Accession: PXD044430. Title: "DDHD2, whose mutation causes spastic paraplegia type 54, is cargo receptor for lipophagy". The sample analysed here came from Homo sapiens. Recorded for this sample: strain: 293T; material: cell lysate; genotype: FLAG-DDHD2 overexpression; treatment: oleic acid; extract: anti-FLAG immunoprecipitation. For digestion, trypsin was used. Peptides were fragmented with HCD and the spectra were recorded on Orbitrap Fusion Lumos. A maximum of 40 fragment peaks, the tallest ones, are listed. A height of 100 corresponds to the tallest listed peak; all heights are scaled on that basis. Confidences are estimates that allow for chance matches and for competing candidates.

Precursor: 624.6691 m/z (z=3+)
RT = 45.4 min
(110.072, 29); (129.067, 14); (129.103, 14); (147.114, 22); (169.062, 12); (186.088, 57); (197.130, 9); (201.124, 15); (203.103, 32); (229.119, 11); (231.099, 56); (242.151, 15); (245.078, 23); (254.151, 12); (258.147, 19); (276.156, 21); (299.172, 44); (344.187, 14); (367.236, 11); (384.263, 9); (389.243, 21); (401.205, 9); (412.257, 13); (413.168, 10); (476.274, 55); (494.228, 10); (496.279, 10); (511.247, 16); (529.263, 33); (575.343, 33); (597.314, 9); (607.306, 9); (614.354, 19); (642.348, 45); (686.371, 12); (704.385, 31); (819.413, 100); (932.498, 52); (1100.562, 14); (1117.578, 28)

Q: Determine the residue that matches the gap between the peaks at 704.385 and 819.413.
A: The residue matching the gap of 115.028 is aspartate (D), residue mass 115.027.

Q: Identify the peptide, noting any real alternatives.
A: TELQGLIGQLDEVSLEK [90%]

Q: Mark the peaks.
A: y7 819.413; QG internal 186.088; b2 231.099; y4 476.274; y8 932.498; b6 642.348; LQG internal 299.172; y5 575.343; b5 529.263; a2 203.103; y6 704.385; y10 1117.578; DE internal 245.078; y1 147.114; y2 276.156; y3 389.243; y2-H2O 258.147; a6 614.354; SL internal 201.124; LQ internal 242.151; y10-NH3 1100.562; y1-H2O 129.103; b3 344.187; LQGL internal 412.257; y6-H2O 686.371; LD internal 229.119; y7-H2O^2 401.205

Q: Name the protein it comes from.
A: BAG family molecular chaperone regulator 5 (BAG5, Q9UL15), residues 308 to 324.

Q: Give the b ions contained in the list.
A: b2, b3, b5 and b6.

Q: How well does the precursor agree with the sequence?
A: The m/z calculates to 624.6702, so the error is -1.8 ppm.

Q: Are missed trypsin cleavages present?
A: None were missed.